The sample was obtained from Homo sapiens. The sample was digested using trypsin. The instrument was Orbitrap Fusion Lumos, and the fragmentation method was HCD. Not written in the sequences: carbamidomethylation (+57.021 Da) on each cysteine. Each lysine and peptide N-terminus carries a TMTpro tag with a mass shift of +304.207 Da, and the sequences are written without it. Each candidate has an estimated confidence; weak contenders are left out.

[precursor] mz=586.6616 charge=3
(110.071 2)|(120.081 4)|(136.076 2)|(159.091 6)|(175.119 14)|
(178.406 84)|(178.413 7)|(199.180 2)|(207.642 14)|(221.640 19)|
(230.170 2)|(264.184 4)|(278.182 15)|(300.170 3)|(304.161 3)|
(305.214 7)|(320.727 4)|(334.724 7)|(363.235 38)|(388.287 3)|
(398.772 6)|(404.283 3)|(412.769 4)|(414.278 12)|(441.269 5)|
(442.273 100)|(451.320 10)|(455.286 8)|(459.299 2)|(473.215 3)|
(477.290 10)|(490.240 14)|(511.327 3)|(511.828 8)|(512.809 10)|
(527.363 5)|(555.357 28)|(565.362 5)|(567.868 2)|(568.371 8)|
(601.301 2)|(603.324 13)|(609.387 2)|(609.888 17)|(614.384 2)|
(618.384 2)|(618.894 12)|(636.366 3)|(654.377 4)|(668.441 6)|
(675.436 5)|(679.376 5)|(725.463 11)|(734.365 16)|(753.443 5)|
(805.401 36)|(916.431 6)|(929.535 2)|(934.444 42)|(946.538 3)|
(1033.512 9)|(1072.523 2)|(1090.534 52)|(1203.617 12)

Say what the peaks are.
175.119 is y1 +R; 304.161 is y2 +E; 490.240 is y3 +W; 603.324 is y4 +L; 734.365 is y5 +M; 805.401 is y6 +A; 934.444 is y7 +E; 1033.512 is y8 +V; 1090.534 is y9 +G; 1203.617 is y10 +L; 442.273 is b1 +H; 221.640 is b1^2; 555.357 is b2 +L; 278.182 is b2^2; 668.441 is b3 +L; 334.724 is b3^2; 725.463 is b4 +G; 363.235 is b4^2; 412.769 is b5^2 +V; 477.290 is b6^2 +E; 512.809 is b7^2 +A; 473.215 is y3-17; 916.431 is y7-18; 1072.523 is y9-18; 414.278 is a1; 527.363 is a2; 300.170 is internal LW; 110.071 is imm H; 159.091 is imm W; 305.214 is intact tag

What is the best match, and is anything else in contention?
- HLLGVEAMLWER (prob. 0.99)

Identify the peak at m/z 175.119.
Ion: y1. m/z: 175.119. Corresponds to the last residue (R), charge 1+.

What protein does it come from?
Ras GTPase-activating protein 4 (RASA4, O43374), residues 733 to 744 (not unique: other genes encoding it, 1).

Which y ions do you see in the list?
y1, y2, y3, y4, y5, y6, y7, y8, y9 and y10.

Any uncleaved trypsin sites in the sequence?
No missed cleavages.